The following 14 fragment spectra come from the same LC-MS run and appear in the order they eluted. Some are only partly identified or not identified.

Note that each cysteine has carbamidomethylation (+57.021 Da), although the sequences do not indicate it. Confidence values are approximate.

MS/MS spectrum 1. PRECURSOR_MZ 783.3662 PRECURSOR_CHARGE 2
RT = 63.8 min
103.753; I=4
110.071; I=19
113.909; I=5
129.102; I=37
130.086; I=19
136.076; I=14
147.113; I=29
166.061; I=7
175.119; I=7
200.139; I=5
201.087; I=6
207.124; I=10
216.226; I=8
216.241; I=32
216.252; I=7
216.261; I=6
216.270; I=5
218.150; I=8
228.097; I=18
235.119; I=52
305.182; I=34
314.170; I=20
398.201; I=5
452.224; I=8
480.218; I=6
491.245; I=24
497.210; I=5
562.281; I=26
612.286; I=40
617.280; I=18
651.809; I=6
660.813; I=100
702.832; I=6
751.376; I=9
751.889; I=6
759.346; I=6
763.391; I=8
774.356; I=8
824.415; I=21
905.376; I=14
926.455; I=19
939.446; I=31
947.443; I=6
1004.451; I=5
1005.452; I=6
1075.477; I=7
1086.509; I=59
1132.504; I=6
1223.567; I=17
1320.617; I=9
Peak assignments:
y1 +K: 147.113
y2 +A: 218.150
y3 +S: 305.182
y5 +GE: 491.245
y6 +A: 562.281
y8 +YV: 824.415
y9 +D: 939.446
y10 +F: 1086.509
y11 +H: 1223.567
y11++: 612.286
y12 +P: 1320.617
y12++: 660.813
b5: 480.218
b8 +FDY: 905.376
b9 +V: 1004.451
b10 +A: 1075.477
b11 +G: 1132.504
y1-H2O: 129.102
y1-NH3: 130.086
y2-H2O: 200.139
y12-H2O++: 651.809
b3-H2O: 228.097
a5: 452.224
precursor-H2O++: 774.356
internal PH-CO: 207.124
internal PH: 235.119
internal PHFD: 497.210
internal PHFDYV: 759.346
imm H: 110.071
imm Y: 136.076
b9 isotope: 1005.452
Assignment: GSTPHFDYVAGESAK (firm, 99%)
Mass error: +1.3 ppm

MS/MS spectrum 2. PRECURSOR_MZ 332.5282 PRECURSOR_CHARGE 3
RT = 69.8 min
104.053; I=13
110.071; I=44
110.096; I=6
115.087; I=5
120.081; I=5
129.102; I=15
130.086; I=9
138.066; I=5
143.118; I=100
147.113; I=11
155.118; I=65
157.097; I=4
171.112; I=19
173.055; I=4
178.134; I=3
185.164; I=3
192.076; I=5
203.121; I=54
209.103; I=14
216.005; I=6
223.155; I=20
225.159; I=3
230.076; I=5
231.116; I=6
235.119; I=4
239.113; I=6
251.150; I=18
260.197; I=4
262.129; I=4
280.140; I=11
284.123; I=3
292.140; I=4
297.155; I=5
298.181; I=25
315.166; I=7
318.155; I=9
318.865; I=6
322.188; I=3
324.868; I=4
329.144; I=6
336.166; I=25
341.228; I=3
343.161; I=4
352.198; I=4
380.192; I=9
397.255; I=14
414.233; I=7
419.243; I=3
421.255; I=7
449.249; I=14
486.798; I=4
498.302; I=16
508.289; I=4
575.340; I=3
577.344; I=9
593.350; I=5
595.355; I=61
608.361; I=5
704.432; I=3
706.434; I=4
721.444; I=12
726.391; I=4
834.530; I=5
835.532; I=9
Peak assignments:
y1 +K: 147.113
y2 +I: 260.197
y3 +H: 397.255
y4 +T: 498.302
y5 +P: 595.355
y5++: 298.181
y6 +M: 726.391
b2 +GL: 171.112
y1-H2O: 129.102
y1-NH3: 130.086
y5-H2O: 577.344
a2: 143.118
internal VM-CO: 203.121
internal HI-CO: 223.155
internal VM: 231.116
internal TH: 239.113
internal HI: 251.150
internal PTH-H2O: 318.155
internal PTH: 336.166
internal THI: 352.198
internal PTHI: 449.249
imm M: 104.053
imm H: 110.071
Assignment: GLVMPTHIK (firm, 99%)
Mass error: -0.6 ppm
Probable co-eluting peptide: VGDGLVAAHIIARPHK [z=5] - b2 157.097, b4 329.144, y5 608.361, y6 721.444, y7 834.530

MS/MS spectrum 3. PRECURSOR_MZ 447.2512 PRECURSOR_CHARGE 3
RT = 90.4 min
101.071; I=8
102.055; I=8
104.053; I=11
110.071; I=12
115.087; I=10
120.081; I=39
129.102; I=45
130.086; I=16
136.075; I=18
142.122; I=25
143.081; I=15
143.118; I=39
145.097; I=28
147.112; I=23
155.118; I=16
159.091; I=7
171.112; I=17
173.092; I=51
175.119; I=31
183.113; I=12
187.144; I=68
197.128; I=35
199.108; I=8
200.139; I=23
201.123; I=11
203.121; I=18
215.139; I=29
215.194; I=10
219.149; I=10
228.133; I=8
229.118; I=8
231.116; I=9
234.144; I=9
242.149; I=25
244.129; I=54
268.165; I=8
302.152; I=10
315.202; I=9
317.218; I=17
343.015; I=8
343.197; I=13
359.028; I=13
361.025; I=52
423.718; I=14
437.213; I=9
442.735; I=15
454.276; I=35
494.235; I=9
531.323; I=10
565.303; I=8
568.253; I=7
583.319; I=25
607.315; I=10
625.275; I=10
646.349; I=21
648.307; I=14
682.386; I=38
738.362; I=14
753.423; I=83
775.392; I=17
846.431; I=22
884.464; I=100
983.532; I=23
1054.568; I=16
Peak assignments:
y1 +K: 147.112
y3 +GL: 317.218
y4 +H: 454.276
y5 +E: 583.319
y6 +V: 682.386
y7 +A: 753.423
y8 +M: 884.464
y8++: 442.735
y9 +V: 983.532
y10 +A: 1054.568
b2 +IT: 215.139
y1-H2O: 129.102
y1-NH3: 130.086
y5-H2O: 565.303
b2-H2O: 197.128
b3-H2O: 268.165
a2: 187.144
internal AA-CO: 115.087
internal AA: 143.081
internal AV-CO: 143.118
internal TA-CO: 145.097
internal AV: 171.112
internal TA: 173.092
internal VE-CO: 201.123
internal VM-CO: 203.121
internal VE: 229.118
internal VM: 231.116
internal AAV: 242.149
internal TAA: 244.129
internal AVM: 302.152
internal TAAV: 343.197
internal AVEH: 437.213
imm E: 102.055
imm M: 104.053
imm H: 110.071
Assignment: ITAAVMAVEHGLK (firm, 99%)
Mass error: -0.9 ppm

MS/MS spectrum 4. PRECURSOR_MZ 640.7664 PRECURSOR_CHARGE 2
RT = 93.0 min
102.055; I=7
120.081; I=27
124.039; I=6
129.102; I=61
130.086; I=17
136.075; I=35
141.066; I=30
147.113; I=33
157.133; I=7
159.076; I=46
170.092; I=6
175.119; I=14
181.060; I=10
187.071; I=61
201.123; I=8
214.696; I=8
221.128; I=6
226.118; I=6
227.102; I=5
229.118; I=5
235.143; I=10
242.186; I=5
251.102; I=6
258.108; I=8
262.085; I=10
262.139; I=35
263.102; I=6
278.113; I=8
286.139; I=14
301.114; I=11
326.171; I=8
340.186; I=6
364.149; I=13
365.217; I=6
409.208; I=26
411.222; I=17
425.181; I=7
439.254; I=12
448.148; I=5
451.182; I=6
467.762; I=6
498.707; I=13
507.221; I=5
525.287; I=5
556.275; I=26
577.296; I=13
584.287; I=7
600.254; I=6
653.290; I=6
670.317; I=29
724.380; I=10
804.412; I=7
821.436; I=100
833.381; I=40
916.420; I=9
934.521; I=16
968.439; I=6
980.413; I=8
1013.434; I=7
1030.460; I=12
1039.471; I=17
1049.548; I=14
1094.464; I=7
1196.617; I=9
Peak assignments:
y1 +K: 147.113
y2 +D: 262.139
y3 +F: 409.208
y4 +F: 556.275
y5 +N: 670.317
y6 +Y: 833.381
y7 +M(+15.99): 980.413
y8 +N: 1094.464
b2 +GE: 187.071
b3 +N: 301.114
b4 +M(+15.99): 448.148
y1-H2O: 129.102
y1-NH3: 130.086
y5-NH3: 653.290
y7-CH4SO: 916.420
y8-CH4SO: 1030.460
a2: 159.076
internal NM(+15.99): 262.085
internal FD: 263.102
internal YN: 278.113
internal YNF: 425.181
imm E: 102.055
imm F: 120.081
imm Y: 136.075
Assignment: GENM(+15.99)YNFFDK (firm, 99%)
Mass error: +0.2 ppm
Probable co-eluting peptide: GEVYSSTFDLPAQNHVR [z=3] - y1 175.119, b3 286.139, y4 525.287, y6 724.380, y7 821.436, y8 934.521, y9 1049.548, y10 1196.617

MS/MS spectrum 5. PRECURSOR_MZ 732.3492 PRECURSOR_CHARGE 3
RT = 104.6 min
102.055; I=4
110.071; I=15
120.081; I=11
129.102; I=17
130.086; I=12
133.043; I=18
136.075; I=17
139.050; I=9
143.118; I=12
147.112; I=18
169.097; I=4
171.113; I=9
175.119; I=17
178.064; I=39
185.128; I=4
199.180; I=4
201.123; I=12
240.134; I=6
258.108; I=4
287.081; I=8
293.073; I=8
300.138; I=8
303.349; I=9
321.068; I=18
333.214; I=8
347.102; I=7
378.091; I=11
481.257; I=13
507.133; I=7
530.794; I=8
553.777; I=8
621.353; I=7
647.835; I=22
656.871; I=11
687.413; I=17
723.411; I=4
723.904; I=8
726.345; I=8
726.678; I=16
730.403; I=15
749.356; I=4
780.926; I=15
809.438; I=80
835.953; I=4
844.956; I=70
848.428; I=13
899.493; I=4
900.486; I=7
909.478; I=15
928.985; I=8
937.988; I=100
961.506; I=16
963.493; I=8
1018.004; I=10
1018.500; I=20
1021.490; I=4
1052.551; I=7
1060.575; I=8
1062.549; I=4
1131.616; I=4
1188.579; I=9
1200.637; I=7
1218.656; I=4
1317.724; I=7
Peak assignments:
y1 +R: 175.119
y6: 687.413
y8 +PD: 899.493
y11++ +VSR: 621.353
y12++ +A: 656.871
y13++ +F: 730.403
y14++ +T: 780.926
y15++ +G: 809.438
y16++ +A: 844.956
y17++ +E: 909.478
y18++ +G: 937.988
y19++ +C: 1018.004
b2 +CC: 321.068
b3 +G: 378.091
b4 +E: 507.133
y16-H2O++: 835.953
y18-H2O++: 928.985
a1: 133.043
a2: 293.073
precursor-H2O+++: 726.345
precursor-NH3+++: 726.678
internal AV-CO: 143.118
internal AV: 171.113
internal IA: 185.128
internal GEA: 258.108
internal CGE: 347.102
imm E: 102.055
imm F: 120.081
y19++ isotope: 1018.500
Assignment: CCGEAGTFAVSRPDIASQLR (firm, 99%)
Mass error: -0.1 ppm

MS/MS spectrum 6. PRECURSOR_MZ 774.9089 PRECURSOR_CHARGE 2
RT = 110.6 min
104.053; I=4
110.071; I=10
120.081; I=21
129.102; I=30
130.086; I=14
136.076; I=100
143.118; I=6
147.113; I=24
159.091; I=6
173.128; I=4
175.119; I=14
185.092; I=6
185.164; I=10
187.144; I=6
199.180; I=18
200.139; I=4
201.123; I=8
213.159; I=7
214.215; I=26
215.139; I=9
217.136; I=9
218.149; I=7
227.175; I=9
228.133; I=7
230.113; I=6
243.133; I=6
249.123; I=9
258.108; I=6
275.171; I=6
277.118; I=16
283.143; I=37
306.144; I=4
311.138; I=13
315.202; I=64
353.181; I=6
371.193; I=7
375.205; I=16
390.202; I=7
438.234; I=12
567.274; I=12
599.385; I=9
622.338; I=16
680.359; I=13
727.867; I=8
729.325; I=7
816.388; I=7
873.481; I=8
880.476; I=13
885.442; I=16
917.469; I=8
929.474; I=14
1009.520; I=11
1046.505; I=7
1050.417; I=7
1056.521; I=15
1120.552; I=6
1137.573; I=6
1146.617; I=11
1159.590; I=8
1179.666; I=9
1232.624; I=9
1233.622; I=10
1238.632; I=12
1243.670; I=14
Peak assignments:
y1 +K: 147.113
y2 +A: 218.149
y3 +P: 315.202
y8: 873.481
y11 +SSV: 1146.617
y12 +P: 1243.670
y12++: 622.338
b3 +AAY: 306.144
y1-H2O: 129.102
y1-NH3: 130.086
y2-H2O: 200.139
y2-NH3: 201.123
y12-CH4SO: 1179.666
internal PSSV: 371.193
imm M: 104.053
imm Y: 136.076
Assignment: AAYPSSVLM(+15.99)NAIPAK (tentative, 40%); else AAYPSSVLM(+15.99)NALPAK (tentative, 40%); else AAYPSSVIM(+15.99)NAIPAK (speculative, 10%)
The sequence fits with Ile and with Leu.

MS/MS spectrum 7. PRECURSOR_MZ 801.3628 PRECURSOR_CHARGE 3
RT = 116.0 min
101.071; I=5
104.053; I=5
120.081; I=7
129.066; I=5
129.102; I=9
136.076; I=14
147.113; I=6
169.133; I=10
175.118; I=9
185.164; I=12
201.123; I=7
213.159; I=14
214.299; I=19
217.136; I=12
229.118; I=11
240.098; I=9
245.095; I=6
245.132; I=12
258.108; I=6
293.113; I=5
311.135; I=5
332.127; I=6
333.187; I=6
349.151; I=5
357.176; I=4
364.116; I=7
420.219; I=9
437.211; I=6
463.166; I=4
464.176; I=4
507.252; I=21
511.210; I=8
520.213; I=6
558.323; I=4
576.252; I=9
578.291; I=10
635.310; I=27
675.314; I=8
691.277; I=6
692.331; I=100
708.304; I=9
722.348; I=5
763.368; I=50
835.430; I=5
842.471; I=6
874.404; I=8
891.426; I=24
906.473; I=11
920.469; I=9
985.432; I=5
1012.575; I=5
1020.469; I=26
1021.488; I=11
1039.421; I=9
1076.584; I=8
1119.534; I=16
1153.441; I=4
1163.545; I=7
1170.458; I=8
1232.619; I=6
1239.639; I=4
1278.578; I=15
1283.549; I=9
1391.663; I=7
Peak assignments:
y1 +R: 175.118
y3 +TG: 333.187
y4 +S: 420.219
y5 +S: 507.252
y6 +A: 578.291
y7 +G: 635.310
y8 +G: 692.331
y9 +A: 763.368
y10 +Q: 891.426
y11 +E: 1020.469
y12 +V: 1119.534
y13 +I: 1232.619
b2 +LM: 245.132
b6: 708.304
b9 +PM(+15.99)S: 1039.421
b10 +M: 1170.458
b11 +I: 1283.549
y10-NH3: 874.404
y10-H2O++: 437.211
b5-H2O: 576.252
b6-NH3: 691.277
b10-NH3: 1153.441
a2: 217.136
internal AG: 129.066
internal IV-CO: 185.164
internal VE-CO: 201.123
internal IV: 213.159
internal VE: 229.118
internal EQ-H2O: 240.098
internal PM(+15.99): 245.095
internal EQ: 258.108
internal YE: 293.113
internal PM(+15.99)S: 332.127
internal VEQ: 357.176
internal PM(+15.99)SM: 463.166
internal YEGN: 464.176
imm Q: 101.071
imm M: 104.053
imm Y: 136.076
Assignment: LMYEGNPM(+15.99)SMIVEQAGGASSTGR (good, 95%)
Mass error: -1.9 ppm

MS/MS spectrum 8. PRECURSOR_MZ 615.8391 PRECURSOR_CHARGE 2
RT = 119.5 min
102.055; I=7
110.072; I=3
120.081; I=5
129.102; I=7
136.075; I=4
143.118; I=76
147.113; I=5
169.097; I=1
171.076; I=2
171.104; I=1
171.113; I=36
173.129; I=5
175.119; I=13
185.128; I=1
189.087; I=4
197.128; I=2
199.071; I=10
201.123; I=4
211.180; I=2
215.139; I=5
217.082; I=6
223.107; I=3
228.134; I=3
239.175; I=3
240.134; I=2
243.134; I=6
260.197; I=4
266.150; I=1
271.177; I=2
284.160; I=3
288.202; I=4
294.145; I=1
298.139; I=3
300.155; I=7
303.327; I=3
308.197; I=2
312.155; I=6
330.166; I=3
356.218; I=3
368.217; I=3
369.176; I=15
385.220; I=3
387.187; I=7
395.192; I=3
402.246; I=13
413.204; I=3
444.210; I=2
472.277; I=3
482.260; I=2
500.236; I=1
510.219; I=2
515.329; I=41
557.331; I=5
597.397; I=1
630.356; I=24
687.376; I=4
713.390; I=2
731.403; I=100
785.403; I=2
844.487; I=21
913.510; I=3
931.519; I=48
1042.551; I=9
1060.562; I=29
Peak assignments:
y1 +R: 175.119
y2 +L: 288.202
y3 +N: 402.246
y4 +I: 515.329
y5 +D: 630.356
y6 +T: 731.403
y7 +I: 844.487
y8 +S: 931.519
y9 +E: 1060.562
b2 +GI: 171.113
b3 +E: 300.155
b4 +S: 387.187
y2-NH3: 271.177
y3-NH3: 385.220
y6-H2O: 713.390
y8-H2O: 913.510
y9-H2O: 1042.551
b4-H2O: 369.176
b5-H2O: 482.260
a2: 143.118
internal SI-CO: 173.129
internal ES-CO: 189.087
internal IT-H2O: 197.128
internal ES-H2O: 199.071
internal SI: 201.123
internal IT: 215.139
internal ES: 217.082
internal IN: 228.134
internal IE: 243.134
internal IES-H2O: 312.155
internal IES: 330.166
internal TDIN: 444.210
imm E: 102.055
Assignment: GIESITDINLR (firm, 99%)
Mass error: +1.7 ppm

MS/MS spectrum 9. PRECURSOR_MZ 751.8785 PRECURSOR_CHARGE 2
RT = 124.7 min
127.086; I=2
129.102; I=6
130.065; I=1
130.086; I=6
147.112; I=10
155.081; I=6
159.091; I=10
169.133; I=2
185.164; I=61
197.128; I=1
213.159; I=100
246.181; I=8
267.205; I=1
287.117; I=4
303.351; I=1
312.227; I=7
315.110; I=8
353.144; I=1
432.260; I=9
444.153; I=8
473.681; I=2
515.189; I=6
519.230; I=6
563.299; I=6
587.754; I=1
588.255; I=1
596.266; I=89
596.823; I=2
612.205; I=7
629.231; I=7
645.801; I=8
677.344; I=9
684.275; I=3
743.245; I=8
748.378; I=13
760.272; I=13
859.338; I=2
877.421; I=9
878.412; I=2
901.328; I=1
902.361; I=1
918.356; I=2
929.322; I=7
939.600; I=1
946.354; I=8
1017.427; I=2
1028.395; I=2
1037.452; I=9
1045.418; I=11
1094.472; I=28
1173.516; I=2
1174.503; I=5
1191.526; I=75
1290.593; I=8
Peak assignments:
y1 +K: 147.112
y2 +V: 246.181
y3 +W: 432.260
y4 +M: 563.299
y5 +N: 677.344
y6 +A: 748.378
y7 +E: 877.421
y8 +C: 1037.452
y8++: 519.230
y9 +G: 1094.472
y10 +P: 1191.526
y10++: 596.266
y11 +V: 1290.593
y11++: 645.801
b2 +LV: 213.159
b3 +V: 312.227
y1-H2O: 129.102
y1-NH3: 130.086
y10-H2O: 1173.516
y10-NH3: 1174.503
y10-NH3++: 587.754
a2: 185.164
internal PG-CO: 127.086
internal PG: 155.081
internal VP-CO: 169.133
internal VP: 197.128
internal PGC: 315.110
internal PGCE: 444.153
internal PGCEA: 515.189
internal PGCEAN: 629.231
imm W: 159.091
y10-NH3++ isotope: 588.255
Assignment: LVVPGCEANMWVK (firm, 99%)
Mass error: +0.2 ppm

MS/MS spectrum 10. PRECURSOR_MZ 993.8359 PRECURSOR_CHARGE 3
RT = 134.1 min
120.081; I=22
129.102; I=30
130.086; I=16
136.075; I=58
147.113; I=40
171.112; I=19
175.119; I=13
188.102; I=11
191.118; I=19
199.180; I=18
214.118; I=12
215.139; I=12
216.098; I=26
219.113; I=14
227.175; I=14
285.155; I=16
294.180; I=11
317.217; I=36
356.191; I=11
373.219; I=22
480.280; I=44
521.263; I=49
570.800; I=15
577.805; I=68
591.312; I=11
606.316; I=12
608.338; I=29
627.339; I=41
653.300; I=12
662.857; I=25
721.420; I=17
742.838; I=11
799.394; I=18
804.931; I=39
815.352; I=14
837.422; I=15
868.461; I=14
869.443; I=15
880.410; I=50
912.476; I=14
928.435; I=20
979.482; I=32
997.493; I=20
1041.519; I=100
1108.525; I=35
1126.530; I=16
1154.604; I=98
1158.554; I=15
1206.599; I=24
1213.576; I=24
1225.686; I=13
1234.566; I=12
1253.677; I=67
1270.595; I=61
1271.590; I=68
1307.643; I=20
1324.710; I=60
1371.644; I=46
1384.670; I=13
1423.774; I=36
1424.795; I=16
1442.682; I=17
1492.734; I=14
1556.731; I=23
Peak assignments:
y1 +K: 147.113
y3 +GL: 317.217
y4 +Y: 480.280
y5 +Q: 608.338
y6 +I: 721.420
y7 +M(+15.99): 868.461
y8 +E: 997.493
y10 +SE: 1213.576
y11 +G: 1270.595
y12 +T: 1371.644
y13 +A: 1442.682
y14 +N: 1556.731
b2 +II: 227.175
b7: 799.394
b8 +I: 912.476
b9 +E: 1041.519
b9++: 521.263
b10 +L: 1154.604
b10++: 577.805
b11 +V: 1253.677
b11++: 627.339
b12 +A: 1324.710
b12++: 662.857
b13 +V: 1423.774
b15++ +NA: 804.931
y1-H2O: 129.102
y1-NH3: 130.086
y5-NH3: 591.312
y8-H2O: 979.482
y9-H2O: 1108.525
y11-CH4SO: 1206.599
y12-CH4SO: 1307.643
y14-CH4SO: 1492.734
a2: 199.180
internal VA: 171.112
internal VN: 214.118
internal AVN: 285.155
internal AVNA: 356.191
imm Y: 136.075
y11 isotope: 1271.590
Assignment: IIADRDDIELVAVNATGSEEM(+15.99)IQYGLK (firm, 99%)
Mass error: -1.6 ppm

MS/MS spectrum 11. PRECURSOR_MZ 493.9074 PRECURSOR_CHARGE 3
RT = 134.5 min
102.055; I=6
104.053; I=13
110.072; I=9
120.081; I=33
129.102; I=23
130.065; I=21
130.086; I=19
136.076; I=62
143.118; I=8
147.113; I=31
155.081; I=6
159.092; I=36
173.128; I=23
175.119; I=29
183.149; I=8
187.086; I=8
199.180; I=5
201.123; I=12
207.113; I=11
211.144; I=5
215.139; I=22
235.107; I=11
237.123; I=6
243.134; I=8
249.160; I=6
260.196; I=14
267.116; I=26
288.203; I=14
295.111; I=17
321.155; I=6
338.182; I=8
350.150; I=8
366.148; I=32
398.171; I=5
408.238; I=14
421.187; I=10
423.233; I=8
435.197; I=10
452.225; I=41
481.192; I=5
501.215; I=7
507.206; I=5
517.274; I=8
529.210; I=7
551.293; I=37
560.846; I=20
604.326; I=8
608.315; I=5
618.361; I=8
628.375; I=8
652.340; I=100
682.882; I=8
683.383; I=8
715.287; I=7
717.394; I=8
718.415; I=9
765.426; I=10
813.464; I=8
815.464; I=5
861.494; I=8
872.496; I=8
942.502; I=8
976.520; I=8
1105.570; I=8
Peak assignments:
y1 +R: 175.119
y2 +Y: 338.182
y3 +N: 452.225
y4 +V: 551.293
y5 +T: 652.340
y6 +I: 765.426
b2 +MY: 295.111
b3 +A: 366.148
b4 +Y: 529.210
b5 +W: 715.287
y2-NH3: 321.155
y3-NH3: 435.197
a2: 267.116
a4: 501.215
internal TV-CO: 173.128
internal TV: 201.123
internal YA-CO: 207.113
internal IT: 215.139
internal YA: 235.107
internal YW: 350.150
internal YAY: 398.171
internal AYW: 421.187
imm M: 104.053
imm Y: 136.076
imm W: 159.092
Assignment: MYAYWITVNYR (firm, 99%)
Mass error: -0.9 ppm

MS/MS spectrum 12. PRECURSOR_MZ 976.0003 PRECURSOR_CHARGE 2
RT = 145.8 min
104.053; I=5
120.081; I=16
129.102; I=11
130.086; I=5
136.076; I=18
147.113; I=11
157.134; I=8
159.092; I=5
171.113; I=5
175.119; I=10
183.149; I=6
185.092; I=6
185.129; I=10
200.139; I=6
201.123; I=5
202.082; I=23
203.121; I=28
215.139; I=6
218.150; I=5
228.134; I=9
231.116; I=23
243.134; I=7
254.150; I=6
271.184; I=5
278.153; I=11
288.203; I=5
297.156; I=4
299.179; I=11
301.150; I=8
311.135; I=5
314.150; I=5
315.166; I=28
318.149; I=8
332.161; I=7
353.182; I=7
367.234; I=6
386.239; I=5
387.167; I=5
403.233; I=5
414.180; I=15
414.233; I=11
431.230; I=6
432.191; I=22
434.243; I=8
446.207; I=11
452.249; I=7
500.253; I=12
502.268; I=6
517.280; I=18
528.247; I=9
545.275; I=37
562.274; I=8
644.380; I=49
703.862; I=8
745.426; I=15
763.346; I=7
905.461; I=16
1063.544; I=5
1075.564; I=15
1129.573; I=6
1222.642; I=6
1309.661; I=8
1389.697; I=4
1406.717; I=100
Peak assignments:
y1 +K: 147.113
y2 +M: 278.153
y4 +GV: 434.243
y6 +PL: 644.380
y7 +T: 745.426
y8 +C: 905.461
y10 +VA: 1075.564
y11 +F: 1222.642
y12 +S: 1309.661
y13 +P: 1406.717
y13++: 703.862
b2 +MV: 231.116
b3 +S: 318.149
b4 +N: 432.191
b5 +L: 545.275
y1-H2O: 129.102
y1-NH3: 130.086
y13-NH3: 1389.697
b4-H2O: 414.180
b5-NH3: 528.247
a2: 203.121
a5: 517.280
internal VA: 171.113
internal PS: 185.092
internal NL-CO: 200.139
internal SN: 202.082
internal NL: 228.134
internal SNL-H2O: 297.156
internal VSN: 301.150
internal PSF-H2O: 314.150
internal SNL: 315.166
internal PSF: 332.161
internal PLGV: 367.234
internal VSNL: 414.233
internal PSFV: 431.230
internal PSFVA: 502.268
imm M: 104.053
imm F: 120.081
Assignment: MVSNLPSFVACTPLGVMK (firm, 99%)
Mass error: +4.3 ppm

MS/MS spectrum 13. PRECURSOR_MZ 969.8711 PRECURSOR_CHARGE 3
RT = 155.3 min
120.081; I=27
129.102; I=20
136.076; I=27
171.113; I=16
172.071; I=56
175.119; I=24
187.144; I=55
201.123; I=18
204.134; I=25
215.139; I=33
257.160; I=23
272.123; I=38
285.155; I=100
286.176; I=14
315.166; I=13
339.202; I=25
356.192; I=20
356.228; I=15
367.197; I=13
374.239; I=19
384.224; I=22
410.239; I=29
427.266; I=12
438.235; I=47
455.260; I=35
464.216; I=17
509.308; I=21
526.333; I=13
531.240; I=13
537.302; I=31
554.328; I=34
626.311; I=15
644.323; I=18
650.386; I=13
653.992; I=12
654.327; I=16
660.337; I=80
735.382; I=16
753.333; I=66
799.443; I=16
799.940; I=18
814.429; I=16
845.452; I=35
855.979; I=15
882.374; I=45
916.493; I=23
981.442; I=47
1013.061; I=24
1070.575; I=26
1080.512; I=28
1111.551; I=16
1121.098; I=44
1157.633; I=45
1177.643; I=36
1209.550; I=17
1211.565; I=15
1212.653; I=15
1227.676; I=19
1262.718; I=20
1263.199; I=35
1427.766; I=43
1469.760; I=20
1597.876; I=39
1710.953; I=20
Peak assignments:
y2 +GK: 204.134
y4 +ME: 464.216
y6 +PV: 660.337
y8 +GK: 845.452
y9 +A: 916.493
y22++: 1013.061
y23++ +D: 1070.575
y24++ +T: 1121.098
y25++ +I: 1177.643
b2 +GN: 172.071
b3 +L: 285.155
b4 +V: 384.224
b5 +A: 455.260
b6 +V: 554.328
y1-H2O: 129.102
y3-H2O: 315.166
b4-NH3: 367.197
b5-NH3: 438.235
b6-NH3: 537.302
b7-NH3: 650.386
a3: 257.160
a4: 356.228
a5: 427.266
a6: 526.333
internal VA: 171.113
internal IT-CO: 187.144
internal IT: 215.139
Assignment: GNLVAVITDGTAVLGLGNVGGLAGKPVMEGK (good, 90%)
Mass error: +0.5 ppm

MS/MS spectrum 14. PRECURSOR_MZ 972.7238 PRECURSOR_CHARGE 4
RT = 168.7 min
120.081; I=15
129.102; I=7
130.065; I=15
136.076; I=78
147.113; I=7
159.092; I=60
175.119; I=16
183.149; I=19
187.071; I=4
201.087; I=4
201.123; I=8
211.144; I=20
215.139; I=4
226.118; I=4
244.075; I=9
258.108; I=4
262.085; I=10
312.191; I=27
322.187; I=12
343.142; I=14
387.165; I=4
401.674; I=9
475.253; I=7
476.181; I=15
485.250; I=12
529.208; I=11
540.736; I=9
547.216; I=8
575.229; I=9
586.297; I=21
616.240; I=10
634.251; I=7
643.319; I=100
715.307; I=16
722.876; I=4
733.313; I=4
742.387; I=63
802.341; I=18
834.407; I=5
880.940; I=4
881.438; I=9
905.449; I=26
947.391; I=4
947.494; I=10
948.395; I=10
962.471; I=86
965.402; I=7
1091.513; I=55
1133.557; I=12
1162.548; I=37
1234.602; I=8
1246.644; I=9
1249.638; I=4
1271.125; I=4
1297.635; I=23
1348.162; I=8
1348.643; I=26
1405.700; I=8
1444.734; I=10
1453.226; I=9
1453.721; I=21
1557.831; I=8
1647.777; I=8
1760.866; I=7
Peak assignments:
y1 +R: 175.119
y2 +F: 322.187
y3 +Y: 485.250
y4 +T: 586.297
y5 +G: 643.319
y6 +V: 742.387
y7 +Y: 905.449
y8 +G: 962.471
y9 +E: 1091.513
y10 +A: 1162.548
y14: 1647.777
y15 +I: 1760.866
y15++: 880.940
y23++: 1297.635
y24++ +T: 1348.162
y26++ +PI: 1453.226
b2 +CT: 262.085
b4 +VD: 476.181
b5 +A: 547.216
b6 +S: 634.251
b7 +V: 733.313
b2-H2O: 244.075
b3-H2O: 343.142
b5-H2O: 529.208
b6-H2O: 616.240
b7-H2O: 715.307
b8-H2O: 802.341
b9-H2O: 965.402
internal PI-CO: 183.149
internal DA: 187.071
internal EA: 201.087
internal TV: 201.123
internal PI: 211.144
internal IT: 215.139
internal PQ: 226.118
internal AEG: 258.108
internal PIT: 312.191
internal WAE: 387.165
internal YPIT: 475.253
imm F: 120.081
imm Y: 136.076
imm W: 159.092
y15++ isotope: 881.438
y26++ isotope: 1453.721
Assignment: CTVDASVSYPITPQSEAAHLIGELWAEGYVGTYFR (firm, 99%)
Mass error: +3.8 ppm

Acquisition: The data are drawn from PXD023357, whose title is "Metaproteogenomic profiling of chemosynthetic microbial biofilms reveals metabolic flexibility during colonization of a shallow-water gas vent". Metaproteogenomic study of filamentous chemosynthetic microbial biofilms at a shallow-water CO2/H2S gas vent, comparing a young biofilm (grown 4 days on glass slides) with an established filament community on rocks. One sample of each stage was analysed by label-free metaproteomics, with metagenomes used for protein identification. Sample details: organism: microbial mat metagenome (Epsilon- and Gammaproteobacteria); material: filamentous microbial biofilm; setting: shallow-water marine gas vent, about 3 m depth; extract: total protein, Laemmli buffer and urea, in-gel trypsin digest; method: label-free nanoLC-MS/MS, C18, Q Exactive HF, data-dependent acquisition. Digestion was done with trypsin.